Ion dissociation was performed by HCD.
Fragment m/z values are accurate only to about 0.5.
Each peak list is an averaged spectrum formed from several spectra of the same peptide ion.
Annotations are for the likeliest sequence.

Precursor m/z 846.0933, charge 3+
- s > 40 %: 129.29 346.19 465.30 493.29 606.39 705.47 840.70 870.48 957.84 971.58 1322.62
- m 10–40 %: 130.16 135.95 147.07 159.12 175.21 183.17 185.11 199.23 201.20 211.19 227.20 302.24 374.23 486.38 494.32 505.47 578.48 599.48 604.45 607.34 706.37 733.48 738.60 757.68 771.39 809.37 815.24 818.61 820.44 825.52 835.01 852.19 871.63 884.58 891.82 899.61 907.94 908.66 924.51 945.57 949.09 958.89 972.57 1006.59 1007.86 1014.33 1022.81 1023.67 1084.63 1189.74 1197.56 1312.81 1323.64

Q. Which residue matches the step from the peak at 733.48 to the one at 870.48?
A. The difference is 137.00, which corresponds to histidine (H), residue mass 137.06.

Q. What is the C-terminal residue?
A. It is lysine (K).

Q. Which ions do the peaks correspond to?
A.
y1 +K	147.07
y4 +GGL	374.23
y6 +VM	604.45
y7 +E	733.48
y8 +H	870.48
y9 +T	971.58
y9^2	486.38
y10 +I	1084.63
y11^2 +L	599.48
y12 +D	1312.81
y14^2 +NS	757.68
y15^2 +D	815.24
y16^2 +W	907.94
y17^2 +V	957.84
y18^2 +I	1014.33
y20^3 +HF	771.39
b8	1023.67
b3-NH3	346.19
b4-NH3	493.29
b6-NH3	705.47
b8-NH3	1006.59
y5 or y14^3	505.47
imm W	159.12
b4-NH3 isotope	494.32
b6-NH3 isotope	706.37
y8 isotope	871.63
y9 isotope	972.57

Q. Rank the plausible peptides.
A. QPHFIVWDNSDLITHEVMGGLK
Match confidence: 0.99

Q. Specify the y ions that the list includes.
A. y1, y4, y6, y7, y8, y9, y10, y11, y12, y14, y15, y16, y17, y18 and y20.

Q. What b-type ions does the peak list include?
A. b8.